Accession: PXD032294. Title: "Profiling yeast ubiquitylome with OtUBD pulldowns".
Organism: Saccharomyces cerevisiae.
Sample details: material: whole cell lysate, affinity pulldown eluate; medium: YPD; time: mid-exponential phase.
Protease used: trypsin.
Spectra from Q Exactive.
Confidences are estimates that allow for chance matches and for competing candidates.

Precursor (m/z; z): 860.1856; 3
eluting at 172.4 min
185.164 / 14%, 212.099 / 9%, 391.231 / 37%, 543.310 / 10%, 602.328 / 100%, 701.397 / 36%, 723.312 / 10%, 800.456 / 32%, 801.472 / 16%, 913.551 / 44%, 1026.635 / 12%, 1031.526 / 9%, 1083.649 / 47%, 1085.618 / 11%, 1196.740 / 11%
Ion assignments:
ion	m/z
y(3)	391.23
y(5)	602.33
y(6)	701.40
y(7)	800.46
y(8)	913.55
y(9)	1026.64
y(10)	1083.65
y(11)	1196.74
Best match: AIPPHQLAIGTLGLLGLLVVPNPFK (probable)
Molecular formula: C124H204N30O29
Theoretical neutral mass: 2577.5411 Da
Precursor mass error: -2.4 ppm
Backbone bonds with an ion: 8 of 24
Protein match: ATP synthase subunit K, mitochondrial (ATP19, P81451)
Species: Saccharomyces cerevisiae
Order not shown by the fragments: A1-L14, P21-N22, P23-K25